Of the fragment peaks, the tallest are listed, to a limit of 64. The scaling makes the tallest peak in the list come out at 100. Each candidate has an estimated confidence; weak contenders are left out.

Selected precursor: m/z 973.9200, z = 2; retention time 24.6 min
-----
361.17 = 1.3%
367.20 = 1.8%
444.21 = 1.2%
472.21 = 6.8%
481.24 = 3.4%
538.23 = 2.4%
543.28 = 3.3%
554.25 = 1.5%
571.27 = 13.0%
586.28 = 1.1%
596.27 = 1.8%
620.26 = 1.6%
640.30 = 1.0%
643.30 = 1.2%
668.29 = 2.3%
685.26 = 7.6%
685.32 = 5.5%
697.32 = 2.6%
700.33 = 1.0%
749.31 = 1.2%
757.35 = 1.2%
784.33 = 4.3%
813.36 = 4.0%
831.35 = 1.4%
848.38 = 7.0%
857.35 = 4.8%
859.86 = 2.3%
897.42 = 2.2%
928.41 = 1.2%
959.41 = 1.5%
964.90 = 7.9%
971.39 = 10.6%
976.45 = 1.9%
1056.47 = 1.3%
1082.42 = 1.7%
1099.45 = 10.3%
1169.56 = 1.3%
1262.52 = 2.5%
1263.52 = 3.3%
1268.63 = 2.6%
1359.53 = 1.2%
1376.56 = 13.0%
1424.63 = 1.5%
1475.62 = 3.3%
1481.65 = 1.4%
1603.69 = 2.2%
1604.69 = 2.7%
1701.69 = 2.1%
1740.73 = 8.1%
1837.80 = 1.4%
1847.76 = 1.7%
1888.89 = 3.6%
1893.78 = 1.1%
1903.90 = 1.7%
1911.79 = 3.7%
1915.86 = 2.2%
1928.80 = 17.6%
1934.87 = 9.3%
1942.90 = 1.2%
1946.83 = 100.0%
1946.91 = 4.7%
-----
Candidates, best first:
1. VEDQVNYQNC(cam)TDNGYK - almost certain, 99%
Monoisotopic mass: 1945.8112 Da
Mass error: +7.3 ppm
Share of listed intensity explained: 68%
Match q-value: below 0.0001
Residues whose order the peaks leave open: G14-K16
Matched peaks:
y3	367.20
y4	481.24
y5	596.27
y6	697.32
y7	857.35
y8	971.39
y9	1099.45
y10	1262.52
y11	1376.56
y12	1475.62
y13	1603.69
y14^2+	859.86
y15	1847.76
b4	472.21
b5	571.27
b6	685.32
b7	848.38
b8	976.45
y9-NH3	1082.42
y11-NH3	1359.53
y14-NH3	1701.69
b5-NH3	554.25
b6-NH3	668.29
b7-NH3	831.35
b8-NH3	959.41
a4	444.21
a5	543.28
parent	1946.83
y10 isotope	1263.52
y13 isotope	1604.69

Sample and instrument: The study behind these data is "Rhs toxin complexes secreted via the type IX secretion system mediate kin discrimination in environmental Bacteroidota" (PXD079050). Organism: Chryseobacterium nematophagum. Protease: trypsin. What were the spectra measured on? timsTOF HT.